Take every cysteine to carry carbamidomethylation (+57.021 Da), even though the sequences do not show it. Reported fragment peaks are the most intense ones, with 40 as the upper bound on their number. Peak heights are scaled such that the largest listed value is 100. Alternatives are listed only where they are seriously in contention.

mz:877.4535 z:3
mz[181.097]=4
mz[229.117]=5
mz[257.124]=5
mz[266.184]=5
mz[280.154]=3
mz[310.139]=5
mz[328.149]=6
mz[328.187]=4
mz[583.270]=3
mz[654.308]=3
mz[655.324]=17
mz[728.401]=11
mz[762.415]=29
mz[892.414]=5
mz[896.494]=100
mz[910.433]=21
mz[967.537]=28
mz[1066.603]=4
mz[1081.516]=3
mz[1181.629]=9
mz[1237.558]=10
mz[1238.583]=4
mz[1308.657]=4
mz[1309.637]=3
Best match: QQPPVSSDAPTEVLDVAPAPAAASVGR (probable)
PTMs: none
Error: +1.5 ppm
Explained intensity: 74%
Backbone bonds with an ion: 8 of 26
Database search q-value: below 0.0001
Neutral mass: 2629.339 Da
Peaks accounted for:
- y10, 896.49
- y11, 967.54
- b9, 910.43
- y8, 728.40
- b12, 1237.56
- y13, 1181.63
- internal-PTE, 328.15
- internal-PTE-H2O, 310.14
- b2, 257.12
- b9-H2O, 892.41
- internal-EV, 229.12
- internal-VLD, 328.19
- y12, 1066.60
- internal-PPVSSD, 583.27

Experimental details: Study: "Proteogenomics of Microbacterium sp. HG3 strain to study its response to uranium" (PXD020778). Organism(s): Microbacterium sp. Sample conditions: strain: HG3. Enzymatic digestion was performed using trypsin. Instrument for these spectra: Q Exactive HF.